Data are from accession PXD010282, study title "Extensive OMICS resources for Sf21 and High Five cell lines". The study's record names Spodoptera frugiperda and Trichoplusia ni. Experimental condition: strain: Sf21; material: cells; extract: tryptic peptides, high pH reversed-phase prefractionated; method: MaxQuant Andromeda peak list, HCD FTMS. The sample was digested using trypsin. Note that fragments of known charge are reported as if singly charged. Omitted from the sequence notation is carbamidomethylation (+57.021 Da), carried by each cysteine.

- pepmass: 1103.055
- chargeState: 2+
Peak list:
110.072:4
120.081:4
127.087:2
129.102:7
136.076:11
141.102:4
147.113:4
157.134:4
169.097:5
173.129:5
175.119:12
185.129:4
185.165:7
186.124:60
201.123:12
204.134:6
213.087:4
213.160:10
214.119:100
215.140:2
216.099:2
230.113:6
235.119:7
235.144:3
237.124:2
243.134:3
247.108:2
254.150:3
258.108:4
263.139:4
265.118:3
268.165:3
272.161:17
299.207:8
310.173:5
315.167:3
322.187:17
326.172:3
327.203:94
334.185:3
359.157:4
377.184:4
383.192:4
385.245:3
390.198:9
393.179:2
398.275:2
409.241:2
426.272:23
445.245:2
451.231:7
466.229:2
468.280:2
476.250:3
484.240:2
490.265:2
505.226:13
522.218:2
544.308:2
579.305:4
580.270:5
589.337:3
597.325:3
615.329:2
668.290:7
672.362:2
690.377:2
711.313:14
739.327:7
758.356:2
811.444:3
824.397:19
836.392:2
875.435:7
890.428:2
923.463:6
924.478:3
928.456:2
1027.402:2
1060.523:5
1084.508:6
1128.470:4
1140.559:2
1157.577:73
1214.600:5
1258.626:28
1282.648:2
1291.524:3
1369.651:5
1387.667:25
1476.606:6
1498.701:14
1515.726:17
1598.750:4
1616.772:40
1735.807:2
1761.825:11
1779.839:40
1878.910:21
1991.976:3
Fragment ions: y1 +R = 175.119; y2 +F = 322.187; y3 +E = 451.231; y4 +E = 580.270; y5 +M = 711.313; y6 +I = 824.397; y7 +V = 923.463; y8 +H = 1060.523; y9 +P = 1157.577; y10 +T = 1258.626; y11 +E = 1387.667; y12 +Q = 1515.726; y13 +T = 1616.772; y14 +Y = 1779.839; y14++ = 890.428; y15 +V = 1878.910; y16 +I = 1991.976; b2 +NV = 214.119; b3 +I = 327.203; b4 +V = 426.272; b5 +Y = 589.337; b6 +T = 690.377; b11 = 1282.648; y9-NH3 = 1140.559; y11-H2O = 1369.651; y12-NH3 = 1498.701; y13-H2O = 1598.750; y14-H2O = 1761.825; b3-NH3 = 310.173; b4-NH3 = 409.241; a2 = 186.124; a3 = 299.207; a4 = 398.275; VI-CO internal = 185.165; VI internal = 213.160; TQ internal = 230.113; PH internal = 235.119; VY-CO internal = 235.144; YT-CO internal = 237.124; YT-H2O internal = 247.108; QE internal = 258.108; VY internal = 263.139; YT internal = 265.118; PHV internal = 334.185; TQE internal = 359.157; YTQ internal = 393.179; YTQE internal = 522.218; imm. H = 110.072; imm. F = 120.081; imm. Y = 136.076
What it could be:
- NVIVYTQETPHVIMEEFR, probability 0.99
Intensity explained: 78% | Cleavages seen: 16 of 17 | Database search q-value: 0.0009 | Protein's organism: Spodoptera frugiperda | Neutral mass: 2204.095 Da | Order not shown by the fragments: N1-V2